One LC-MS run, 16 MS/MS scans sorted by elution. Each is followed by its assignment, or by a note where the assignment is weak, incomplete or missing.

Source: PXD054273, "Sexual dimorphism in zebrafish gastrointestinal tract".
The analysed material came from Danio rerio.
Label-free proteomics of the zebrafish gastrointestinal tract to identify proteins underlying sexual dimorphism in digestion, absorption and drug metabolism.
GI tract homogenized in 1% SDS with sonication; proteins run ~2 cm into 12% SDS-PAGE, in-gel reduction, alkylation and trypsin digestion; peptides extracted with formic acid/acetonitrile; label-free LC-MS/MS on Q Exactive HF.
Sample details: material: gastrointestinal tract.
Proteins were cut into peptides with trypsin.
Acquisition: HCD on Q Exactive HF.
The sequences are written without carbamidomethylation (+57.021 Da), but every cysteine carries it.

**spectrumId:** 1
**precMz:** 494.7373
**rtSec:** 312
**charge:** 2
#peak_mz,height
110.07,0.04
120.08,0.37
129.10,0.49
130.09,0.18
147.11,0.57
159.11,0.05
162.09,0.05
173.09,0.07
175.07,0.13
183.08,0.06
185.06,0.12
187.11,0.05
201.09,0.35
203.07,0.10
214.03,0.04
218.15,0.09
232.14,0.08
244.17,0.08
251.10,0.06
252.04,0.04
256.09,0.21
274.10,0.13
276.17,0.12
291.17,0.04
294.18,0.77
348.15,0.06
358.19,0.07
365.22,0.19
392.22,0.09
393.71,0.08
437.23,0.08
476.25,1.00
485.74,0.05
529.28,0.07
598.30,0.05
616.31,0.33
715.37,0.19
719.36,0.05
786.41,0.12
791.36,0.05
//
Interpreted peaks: 147.11: y1; 291.17: y3; 392.22: y4; 529.28: y5; 616.31: y6; 715.37: y7; 358.19: y7^2+; 786.41: y8; 393.71: y8^2+; 437.23: y9^2+; 203.07: b2; 274.10: b3; 129.10: y1-H2O; 130.09: y1-NH3; 187.11: y2-NH3; 598.30: y6-H2O; 185.06: b2-H2O; 256.09: b3-H2O; 175.07: a2; 485.74: precursor-H2O^2+; 110.07: immonium H
Matches:
1. DSAVSHTSGK | confident
Share of listed intensity explained: 47%
Species: Danio rerio

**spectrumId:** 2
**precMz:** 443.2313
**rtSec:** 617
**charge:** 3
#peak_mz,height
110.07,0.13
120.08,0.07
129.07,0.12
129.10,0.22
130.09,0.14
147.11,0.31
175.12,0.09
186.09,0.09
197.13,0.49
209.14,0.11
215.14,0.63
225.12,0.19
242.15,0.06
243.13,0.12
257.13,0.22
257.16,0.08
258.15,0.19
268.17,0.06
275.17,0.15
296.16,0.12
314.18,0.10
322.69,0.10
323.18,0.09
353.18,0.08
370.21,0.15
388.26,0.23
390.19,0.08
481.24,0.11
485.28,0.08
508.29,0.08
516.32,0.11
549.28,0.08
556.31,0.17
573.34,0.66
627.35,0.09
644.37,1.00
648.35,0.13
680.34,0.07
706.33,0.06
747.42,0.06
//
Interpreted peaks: 175.12: y1; 549.28: y4; 648.35: y5; 680.34: b6; 485.28: y4-CH4SO; 209.14: a2; 110.07: immonium H
Matches:
1. HVVTNEVVM[+15.9949]QR | leaning

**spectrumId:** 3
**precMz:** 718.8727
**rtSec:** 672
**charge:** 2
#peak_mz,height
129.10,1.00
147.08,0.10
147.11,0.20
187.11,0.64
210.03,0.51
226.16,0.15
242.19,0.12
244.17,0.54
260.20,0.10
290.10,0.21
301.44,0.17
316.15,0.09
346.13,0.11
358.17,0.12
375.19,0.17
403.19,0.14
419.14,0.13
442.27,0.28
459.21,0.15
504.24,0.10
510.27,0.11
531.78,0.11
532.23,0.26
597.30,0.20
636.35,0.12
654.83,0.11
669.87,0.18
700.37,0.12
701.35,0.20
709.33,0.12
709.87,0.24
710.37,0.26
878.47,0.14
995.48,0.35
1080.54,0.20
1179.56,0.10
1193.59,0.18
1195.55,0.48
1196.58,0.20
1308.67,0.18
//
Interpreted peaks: 147.11: y1; 244.17: y2; 442.27: y4; 636.35: y6; 878.47: y8; 1080.54: y10; 1195.55: y11; 654.83: y12^2+; 242.19: b2; 995.48: b9; 1193.59: b11; 597.30: b11^2+; 129.10: y1-H2O; 226.16: y2-H2O; 709.87: precursor-H2O^2+; 710.37: precursor-NH3^2+; 316.15: int. IDS
Matches:
1. KIDSDLEGHPTPK | confident
Share of listed intensity explained: 52%
Species: Danio rerio

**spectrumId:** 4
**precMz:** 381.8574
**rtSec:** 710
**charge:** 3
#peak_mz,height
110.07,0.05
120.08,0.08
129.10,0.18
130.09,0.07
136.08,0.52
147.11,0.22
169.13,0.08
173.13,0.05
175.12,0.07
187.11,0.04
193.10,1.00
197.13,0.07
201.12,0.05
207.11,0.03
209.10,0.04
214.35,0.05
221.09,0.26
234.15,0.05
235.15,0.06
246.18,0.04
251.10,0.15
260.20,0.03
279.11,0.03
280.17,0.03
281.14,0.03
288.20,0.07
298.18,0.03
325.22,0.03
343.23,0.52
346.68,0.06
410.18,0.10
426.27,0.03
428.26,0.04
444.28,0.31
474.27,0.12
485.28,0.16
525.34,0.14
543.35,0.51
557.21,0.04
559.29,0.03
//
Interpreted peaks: 175.12: y1; 288.20: y2; 474.27: y4; 209.10: b2; 410.18: b4; 557.21: b5; 279.11: b5^2+; 110.07: immonium H
Matches:
1. HASNM[+15.9949]LGELR | fairly confident
Share of listed intensity explained: 9%
Species: Danio rerio

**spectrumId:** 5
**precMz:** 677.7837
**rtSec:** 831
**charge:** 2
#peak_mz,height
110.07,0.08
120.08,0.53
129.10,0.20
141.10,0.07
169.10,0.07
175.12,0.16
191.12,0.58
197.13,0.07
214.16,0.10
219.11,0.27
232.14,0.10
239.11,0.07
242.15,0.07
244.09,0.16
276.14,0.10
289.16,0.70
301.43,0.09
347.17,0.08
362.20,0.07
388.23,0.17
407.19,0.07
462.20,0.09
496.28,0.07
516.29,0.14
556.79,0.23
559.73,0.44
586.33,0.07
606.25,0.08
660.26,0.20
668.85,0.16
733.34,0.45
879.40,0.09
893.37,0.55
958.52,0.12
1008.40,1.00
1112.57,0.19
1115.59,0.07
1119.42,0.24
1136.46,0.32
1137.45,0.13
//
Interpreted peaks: 175.12: y1; 232.14: y2; 289.16: y3; 388.23: y4; 516.29: y5; 733.34: y7; 893.37: y8; 1008.40: y9; 1136.46: y10; 219.11: b2; 347.17: b3; 462.20: b4; 1119.42: y10-NH3; 559.73: y10-H2O^2+; 191.12: a2; 244.09: int. QD; 276.14: int. FQ; 120.08: immonium F
Matches:
1. AFQDCGCQVGGR | confident
Share of listed intensity explained: 72%
Species: Danio rerio

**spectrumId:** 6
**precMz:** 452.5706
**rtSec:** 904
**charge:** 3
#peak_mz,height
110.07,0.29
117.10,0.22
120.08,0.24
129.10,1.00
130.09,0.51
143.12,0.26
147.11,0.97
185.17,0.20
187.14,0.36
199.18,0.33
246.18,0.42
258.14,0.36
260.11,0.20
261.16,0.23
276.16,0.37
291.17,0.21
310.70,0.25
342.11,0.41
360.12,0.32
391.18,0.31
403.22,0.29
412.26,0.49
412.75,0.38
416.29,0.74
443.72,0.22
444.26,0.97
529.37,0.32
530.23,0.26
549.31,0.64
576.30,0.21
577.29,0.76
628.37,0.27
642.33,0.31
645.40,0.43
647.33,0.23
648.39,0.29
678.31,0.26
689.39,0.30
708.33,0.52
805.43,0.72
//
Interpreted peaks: 147.11: y1; 276.16: y2; 391.18: y3; 577.29: y5; 708.33: y6; 549.31: b5; 648.39: b6; 129.10: y1-H2O; 130.09: y1-NH3; 258.14: y2-H2O; 185.17: a2; 110.07: immonium H
Matches:
1. VLHQAVMSVDEK | confident
Share of listed intensity explained: 39%

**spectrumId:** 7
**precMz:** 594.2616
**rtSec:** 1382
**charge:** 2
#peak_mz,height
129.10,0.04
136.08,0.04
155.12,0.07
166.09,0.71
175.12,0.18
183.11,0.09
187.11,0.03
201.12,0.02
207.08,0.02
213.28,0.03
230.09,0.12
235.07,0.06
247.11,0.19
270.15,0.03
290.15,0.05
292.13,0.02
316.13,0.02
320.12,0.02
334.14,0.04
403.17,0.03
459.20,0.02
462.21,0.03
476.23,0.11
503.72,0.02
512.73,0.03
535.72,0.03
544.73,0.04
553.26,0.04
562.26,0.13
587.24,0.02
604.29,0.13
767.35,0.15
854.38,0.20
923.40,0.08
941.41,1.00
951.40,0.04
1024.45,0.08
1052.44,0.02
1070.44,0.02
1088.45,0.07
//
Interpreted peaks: 175.12: y1; 290.15: y2; 476.23: y3; 604.29: y4; 767.35: y5; 854.38: y6; 941.41: y7; 1088.45: y8; 544.73: y8^2+; 247.11: b2; 334.14: b3; 459.20: y3-NH3; 923.40: y7-H2O; 462.21: y7-H2O^2+; 1024.45: y8-CH4SO; 1070.44: y8-H2O; 512.73: y8-CH4SO^2+; 535.72: y8-H2O^2+; 183.11: b2-CH4SO; 270.15: b3-CH4SO; 316.13: b3-H2O; 403.17: b4-H2O; 562.26: precursor-CH4SO^2+; 207.08: int. M[+15.9949]S-CO; 235.07: int. M[+15.9949]S; 292.13: int. YQ; 136.08: immonium Y
Matches:
1. VM[+15.9949]SSYQWDR | confident
Share of listed intensity explained: 71%
Species: Danio rerio

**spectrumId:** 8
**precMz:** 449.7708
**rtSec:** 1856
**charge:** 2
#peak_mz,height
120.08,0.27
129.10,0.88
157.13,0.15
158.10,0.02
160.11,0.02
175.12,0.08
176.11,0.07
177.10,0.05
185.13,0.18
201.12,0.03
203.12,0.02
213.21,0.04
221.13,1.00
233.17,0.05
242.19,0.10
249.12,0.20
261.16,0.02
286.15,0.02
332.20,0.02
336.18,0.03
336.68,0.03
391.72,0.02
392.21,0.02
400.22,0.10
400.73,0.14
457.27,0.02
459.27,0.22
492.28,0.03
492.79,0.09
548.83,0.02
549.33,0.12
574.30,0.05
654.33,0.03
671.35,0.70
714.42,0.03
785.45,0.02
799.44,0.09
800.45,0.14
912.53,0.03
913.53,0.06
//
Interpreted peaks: 175.12: y1; 714.42: y6; 785.45: y7; 185.13: b2; 157.13: a2
Matches:
1. LASELLPR | fairly confident
Share of listed intensity explained: 9%
Species: Danio rerio

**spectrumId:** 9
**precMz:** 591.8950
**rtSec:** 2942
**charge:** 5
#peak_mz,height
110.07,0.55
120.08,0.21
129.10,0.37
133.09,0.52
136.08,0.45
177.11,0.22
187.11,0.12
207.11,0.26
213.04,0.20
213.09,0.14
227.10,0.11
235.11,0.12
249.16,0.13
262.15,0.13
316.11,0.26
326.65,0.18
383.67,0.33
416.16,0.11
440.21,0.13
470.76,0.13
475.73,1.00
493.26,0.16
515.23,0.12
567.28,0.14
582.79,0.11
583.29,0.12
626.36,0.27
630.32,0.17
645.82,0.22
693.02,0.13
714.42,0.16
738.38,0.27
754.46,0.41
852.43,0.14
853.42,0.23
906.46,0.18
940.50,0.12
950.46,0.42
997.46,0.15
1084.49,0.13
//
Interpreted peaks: 493.26: y5; 630.32: y6; 645.82: y12^2+; 693.02: y19^3+; 416.16: b3; 515.23: b4; 326.65: b5^2+; 383.67: b6^2+; 440.21: b7^2+; 129.10: y1-H2O; 187.11: y2-NH3; 110.07: immonium H; 136.08: immonium Y
Matches:
1. HYDVHNLYGLSHTKPTYDALHSTTGK | fairly confident
Share of listed intensity explained: 33%
Species: Danio rerio

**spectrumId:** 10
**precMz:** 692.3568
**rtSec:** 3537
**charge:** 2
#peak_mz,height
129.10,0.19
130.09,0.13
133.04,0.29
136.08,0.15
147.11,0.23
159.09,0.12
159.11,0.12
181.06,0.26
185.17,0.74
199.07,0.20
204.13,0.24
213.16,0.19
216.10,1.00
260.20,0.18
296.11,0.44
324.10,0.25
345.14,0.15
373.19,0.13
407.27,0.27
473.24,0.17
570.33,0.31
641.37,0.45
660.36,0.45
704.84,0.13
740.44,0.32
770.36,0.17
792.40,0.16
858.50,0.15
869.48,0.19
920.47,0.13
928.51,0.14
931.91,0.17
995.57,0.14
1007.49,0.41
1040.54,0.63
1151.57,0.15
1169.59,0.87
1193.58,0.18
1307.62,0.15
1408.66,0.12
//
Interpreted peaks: 858.50: y7; 995.57: y8; 660.36: precursor-CH4SO^2+
Matches:
1. [+42.0106]-M[+15.9949]QAHELLSQLR | tentative

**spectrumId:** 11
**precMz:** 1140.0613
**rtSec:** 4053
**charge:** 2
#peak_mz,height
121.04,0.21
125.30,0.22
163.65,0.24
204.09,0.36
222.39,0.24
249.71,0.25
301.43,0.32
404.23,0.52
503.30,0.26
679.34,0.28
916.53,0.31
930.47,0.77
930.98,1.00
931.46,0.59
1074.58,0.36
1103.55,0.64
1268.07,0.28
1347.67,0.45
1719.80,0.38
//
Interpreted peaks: 404.23: y4; 503.30: y5; 916.53: y10; 1074.58: y12; 1347.67: y15; 1719.80: y18
Matches:
1. AFLEVNEEGSEASAATAVVATGR | fairly confident
Share of listed intensity explained: 30%
Species: Danio rerio

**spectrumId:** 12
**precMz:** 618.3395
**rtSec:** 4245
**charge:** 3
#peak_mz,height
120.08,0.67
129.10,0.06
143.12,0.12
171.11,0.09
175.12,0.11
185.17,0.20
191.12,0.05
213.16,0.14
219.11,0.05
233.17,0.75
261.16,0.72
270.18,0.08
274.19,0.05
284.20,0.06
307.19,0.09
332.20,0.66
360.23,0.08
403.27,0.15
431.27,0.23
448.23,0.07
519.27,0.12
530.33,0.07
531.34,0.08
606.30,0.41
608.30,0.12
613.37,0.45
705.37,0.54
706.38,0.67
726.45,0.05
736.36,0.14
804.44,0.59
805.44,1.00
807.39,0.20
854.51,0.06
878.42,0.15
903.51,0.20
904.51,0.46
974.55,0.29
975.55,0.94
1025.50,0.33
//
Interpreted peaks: 175.12: y1; 274.19: y2; 613.37: y5; 307.19: y5^2+; 726.45: y6; 854.51: y8
Matches:
1. IQTLDLGEEGAIPLEVR | fairly confident
Share of listed intensity explained: 7%
Species: Danio rerio
Likely also present: FLAVVVSALCR [z=2] - 261.16: b2; 332.20: b3; 431.27: b4; 448.23: y3; 519.27: y4; 530.33: b5; 606.30: y5; 705.37: y6; 804.44: y7; 903.51: y8; 974.55: y9

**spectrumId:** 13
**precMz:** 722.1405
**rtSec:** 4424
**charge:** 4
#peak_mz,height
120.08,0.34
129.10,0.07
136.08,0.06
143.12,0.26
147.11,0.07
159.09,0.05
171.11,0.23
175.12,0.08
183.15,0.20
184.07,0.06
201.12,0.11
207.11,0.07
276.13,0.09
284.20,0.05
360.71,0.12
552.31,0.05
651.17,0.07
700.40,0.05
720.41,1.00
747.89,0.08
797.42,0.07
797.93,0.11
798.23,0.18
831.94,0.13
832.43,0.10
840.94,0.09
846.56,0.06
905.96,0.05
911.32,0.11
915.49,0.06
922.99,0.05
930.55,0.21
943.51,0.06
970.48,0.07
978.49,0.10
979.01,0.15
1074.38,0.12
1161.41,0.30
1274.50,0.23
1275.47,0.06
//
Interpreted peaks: 175.12: y1; 552.31: y4; 720.41: y6; 360.71: y6^2+; 930.55: y8; 846.56: b8; 747.89: b14^2+; 797.42: b15^2+; 840.94: b16^2+; 978.49: b18^2+; 831.94: b16-H2O^2+; 832.43: b16-NH3^2+; 905.96: b17-NH3^2+; 143.12: int. GI-CO; 171.11: int. GI; 276.13: int. FQ; 284.20: int. GIL; 120.08: immonium F; 136.08: immonium Y; 797.93: b15^2+ iso1
Matches:
1. KAHGILLLNSNAM[+15.9949]DVSFQPIPALTYR | fairly confident
Share of listed intensity explained: 61%
Species: Danio rerio

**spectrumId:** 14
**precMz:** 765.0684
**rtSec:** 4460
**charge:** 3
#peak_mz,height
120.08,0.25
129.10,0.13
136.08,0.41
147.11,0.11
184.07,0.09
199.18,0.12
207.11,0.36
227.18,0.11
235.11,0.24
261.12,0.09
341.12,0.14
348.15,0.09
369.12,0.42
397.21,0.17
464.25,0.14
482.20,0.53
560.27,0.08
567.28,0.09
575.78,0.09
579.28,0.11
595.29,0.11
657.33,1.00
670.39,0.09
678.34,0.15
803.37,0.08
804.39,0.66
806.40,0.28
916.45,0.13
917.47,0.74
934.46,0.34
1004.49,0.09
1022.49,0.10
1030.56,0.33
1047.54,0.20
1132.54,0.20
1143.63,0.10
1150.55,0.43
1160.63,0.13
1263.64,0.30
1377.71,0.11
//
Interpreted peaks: 147.11: y1; 397.21: y3; 560.27: y4; 657.33: y5; 804.39: y6; 917.47: y7; 1030.56: y8; 1143.63: y9; 235.11: b2; 1022.49: b9; 1150.55: b10; 575.78: b10^2+; 1263.64: b11; 129.10: y1-H2O; 1004.49: b9-H2O; 1132.54: b10-H2O; 207.11: a2; 199.18: int. LL-CO; 227.18: int. LL; 261.12: int. PY; 348.15: int. PYS; 120.08: immonium F; 136.08: immonium Y
Matches:
1. AYLTVHSYSQLLLFPYSYK | confident
Share of listed intensity explained: 66%
Species: Danio rerio

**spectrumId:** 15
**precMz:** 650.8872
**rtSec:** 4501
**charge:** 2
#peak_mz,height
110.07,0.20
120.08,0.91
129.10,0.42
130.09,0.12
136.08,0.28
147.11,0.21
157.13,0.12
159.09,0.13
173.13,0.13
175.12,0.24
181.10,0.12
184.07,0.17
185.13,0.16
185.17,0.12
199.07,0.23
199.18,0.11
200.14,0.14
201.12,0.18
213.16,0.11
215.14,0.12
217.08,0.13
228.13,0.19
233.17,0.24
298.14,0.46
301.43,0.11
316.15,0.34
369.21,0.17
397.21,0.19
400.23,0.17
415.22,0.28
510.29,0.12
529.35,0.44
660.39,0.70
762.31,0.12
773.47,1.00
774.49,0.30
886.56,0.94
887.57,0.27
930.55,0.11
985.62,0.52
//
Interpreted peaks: 175.12: y1; 529.35: y5; 660.39: y6; 773.47: y7; 886.56: y8; 985.62: y9; 217.08: b2; 316.15: b3; 415.22: b4; 199.07: b2-H2O; 298.14: b3-H2O; 397.21: b4-H2O; 510.29: b5-H2O; 157.13: int. AL-CO; 185.13: int. AL; 185.17: int. VI-CO; 213.16: int. VI
Matches:
1. ESVVIIMGALLR | confident
Share of listed intensity explained: 56%
Species: Danio rerio

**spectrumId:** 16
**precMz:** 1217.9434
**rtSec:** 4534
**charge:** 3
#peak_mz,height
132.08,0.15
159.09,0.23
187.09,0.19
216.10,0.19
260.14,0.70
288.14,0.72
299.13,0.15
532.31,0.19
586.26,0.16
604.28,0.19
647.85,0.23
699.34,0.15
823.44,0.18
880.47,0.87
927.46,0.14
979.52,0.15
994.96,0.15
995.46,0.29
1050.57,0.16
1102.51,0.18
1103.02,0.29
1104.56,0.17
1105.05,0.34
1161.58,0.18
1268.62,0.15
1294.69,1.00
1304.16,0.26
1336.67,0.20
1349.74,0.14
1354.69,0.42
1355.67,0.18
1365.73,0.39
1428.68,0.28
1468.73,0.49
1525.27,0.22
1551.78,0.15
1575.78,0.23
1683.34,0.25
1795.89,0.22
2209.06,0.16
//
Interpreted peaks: 532.31: y5; 823.44: y8; 880.47: y9; 979.52: y10; 1050.57: y11; 1294.69: y13; 647.85: y13^2+; 1365.73: y14; 1104.56: y21^2+; 288.14: b2; 604.28: b5; 586.26: b5-H2O; 699.34: b6-H2O; 927.46: b8-H2O; 260.14: a2; 216.10: int. SQ; 159.09: immonium W
Matches:
1. TWSQTIDLTADVIGEQVNEWAPFAVGPGHGVQTK | fairly confident
Share of listed intensity explained: 52%
Species: Danio rerio